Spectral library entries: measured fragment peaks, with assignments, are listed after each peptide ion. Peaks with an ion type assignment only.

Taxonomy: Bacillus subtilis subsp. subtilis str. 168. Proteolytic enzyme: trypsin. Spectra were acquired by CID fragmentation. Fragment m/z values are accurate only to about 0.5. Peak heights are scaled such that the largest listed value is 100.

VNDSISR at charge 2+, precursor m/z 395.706
```
175.13[6] "y1+"
186.17[3] "a2+"
197.05[7] "b2-NH3+"
214.07[22] "b2+"
262.10[22] "y2+"
329.18[18] "b3+"
375.20[22] "y3+"
386.55[70] "precursor-H2O++"
416.19[6] "b4+"
462.26[25] "y4+"
511.31[3] "b5-H2O+"
529.25[8] "b5+"
577.33[100] "y5+"
691.38[26] "y6+"
```
Certainty: almost certain, 99%

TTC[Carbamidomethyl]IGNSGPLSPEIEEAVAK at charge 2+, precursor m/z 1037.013
```
646.45[13] "y6+"
716.47[8] "b7-H2O+"
734.46[9] "b7+"
759.60[7] "y7+"
760.64[5] "y7+ isotope"
774.32[15] "b8-NH3+"
775.45[6] "b8-NH3+ isotope"
791.58[5] "b8+"
799.44[9] "y16++"
856.27[16] "y17++"
888.62[6] "y8+"
936.28[22] "y18++"
984.64[26] "b10-NH3+"
985.64[100] "y9+"
986.70[46] "y9+ isotope"
1001.66[6] "b10+"
1070.64[15] "b11-H2O+"
1071.67[23] "b11-NH3+"
1072.68[60] "y10+"
1073.70[31] "y10+ isotope"
1088.62[16] "b11+"
1089.64[10] "b11+ isotope"
1282.81[51] "y12+"
1283.79[17] "y12+ isotope"
1314.84[5] "b13+"
1339.80[77] "y13+"
1340.83[37] "y13+ isotope"
1426.92[31] "y14+"
1427.95[23] "y14+ isotope"
1597.92[20] "y16+"
1598.96[24] "y16+ isotope"
1685.87[5] "b16+"
1839.06[6] "b18-NH3+"
```
Certainty: almost certain, 99%